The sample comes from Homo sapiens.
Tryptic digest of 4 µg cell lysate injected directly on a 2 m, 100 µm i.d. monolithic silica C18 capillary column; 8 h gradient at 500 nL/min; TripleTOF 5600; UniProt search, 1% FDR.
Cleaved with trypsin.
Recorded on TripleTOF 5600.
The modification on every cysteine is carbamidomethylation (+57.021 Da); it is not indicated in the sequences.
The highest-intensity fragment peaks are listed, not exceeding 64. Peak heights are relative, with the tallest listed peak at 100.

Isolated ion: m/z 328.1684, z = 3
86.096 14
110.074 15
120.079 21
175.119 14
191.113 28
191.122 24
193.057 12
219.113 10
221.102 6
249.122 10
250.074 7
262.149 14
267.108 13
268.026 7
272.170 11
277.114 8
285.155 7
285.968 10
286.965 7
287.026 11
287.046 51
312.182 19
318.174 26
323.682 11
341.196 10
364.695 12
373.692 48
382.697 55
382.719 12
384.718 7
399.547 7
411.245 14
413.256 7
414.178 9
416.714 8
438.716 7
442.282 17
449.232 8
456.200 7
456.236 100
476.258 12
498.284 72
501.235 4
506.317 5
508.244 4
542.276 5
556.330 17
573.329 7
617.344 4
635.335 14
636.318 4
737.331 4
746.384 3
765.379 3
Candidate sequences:
  AFEHSVHR	almost certain, 99%
PTMs: none
Formula: C43H63N15O12
Calculated mass: 981.4781 Da
Error: +5.4 ppm
Share of listed intensity explained: 54%
Bonds covered: 7 of 7
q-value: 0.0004
Organism: Homo sapiens
Order not shown by the fragments: none
Fragment matches:
y1	175.119
y2	312.182
y3	411.245
y4	498.284
y5	635.335
y5^2	318.174
y6^2	382.697
y7^2	456.236
b2	219.113
y6-H2O	746.384
y6-H2O^2	373.692
a2	191.122
internal EH	267.108
internal FEH	414.178
immonium H	110.074
immonium F	120.079